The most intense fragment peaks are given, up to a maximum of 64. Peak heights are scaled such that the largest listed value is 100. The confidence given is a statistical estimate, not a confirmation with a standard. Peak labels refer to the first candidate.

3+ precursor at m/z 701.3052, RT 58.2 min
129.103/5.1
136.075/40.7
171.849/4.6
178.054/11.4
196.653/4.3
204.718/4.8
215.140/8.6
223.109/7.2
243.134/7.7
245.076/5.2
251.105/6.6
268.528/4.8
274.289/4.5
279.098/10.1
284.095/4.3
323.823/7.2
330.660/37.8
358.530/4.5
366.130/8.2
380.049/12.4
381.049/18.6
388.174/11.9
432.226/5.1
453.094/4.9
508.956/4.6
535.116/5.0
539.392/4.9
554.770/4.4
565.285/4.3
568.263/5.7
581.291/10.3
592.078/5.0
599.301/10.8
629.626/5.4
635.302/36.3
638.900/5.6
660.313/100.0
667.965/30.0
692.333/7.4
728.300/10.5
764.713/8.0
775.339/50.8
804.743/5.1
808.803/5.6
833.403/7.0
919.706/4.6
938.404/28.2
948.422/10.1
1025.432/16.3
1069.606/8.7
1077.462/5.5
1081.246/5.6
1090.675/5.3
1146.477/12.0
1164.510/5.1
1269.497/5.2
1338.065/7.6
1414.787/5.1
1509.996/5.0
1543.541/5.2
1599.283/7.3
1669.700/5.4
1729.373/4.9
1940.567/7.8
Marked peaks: 432.23 [y(3)]; 660.31 [y(5)]; 330.66 [y(5)(2+)]; 775.34 [y(6)]; 388.17 [y(6)(2+)]; 938.40 [y(7)]; 1025.43 [y(8)]; 1269.50 [y(10)]; 243.13 [b(2)]; 599.30 [b(5)]; 833.40 [b(7)]; 948.42 [b(8)]; 1077.46 [b(9)]; 1164.51 [b(10)]; 581.29 [b(5)-18]; 1146.48 [b(10)-18]; 215.14 [a(2)]; 223.11 [int SY-28]; 245.08 [int DE]; 251.11 [int SY]; 279.10 [int YD]; 366.13 [int SYD]; 136.08 [imm. Y]
What it could be: {"ELLNEYADESYDPMQER": 0.99}
Mods: none
Formula: C89H132N22O35S
Calculated monoisotopic mass: 2100.8946 Da
Precursor mass error: -0.4 ppm
Intensity explained: 57%
Bond coverage: 9 of 16
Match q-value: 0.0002
Protein match: U2 snRNP component prp10 (prp10, Q10178)
Residues whose order the peaks leave open: E1-L2, L3-E5, Y6-A7, P13-M14, Q15-R17

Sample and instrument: The sample originates from Schizosaccharomyces pombe. Conditions of this sample: strain: h- cwf28-TAP::KanMX4; genotype: Cwf28 C-terminally TAP-tagged; material: tandem affinity purification eluate from cells; treatment: bait: Cwf28-TAP; medium: YE + 5S, 32 °C; extract: tandem affinity purification, tryptic digest. The sample was digested using trypsin. Note that the data were acquired on LTQ Orbitrap Elite with HCD fragmentation.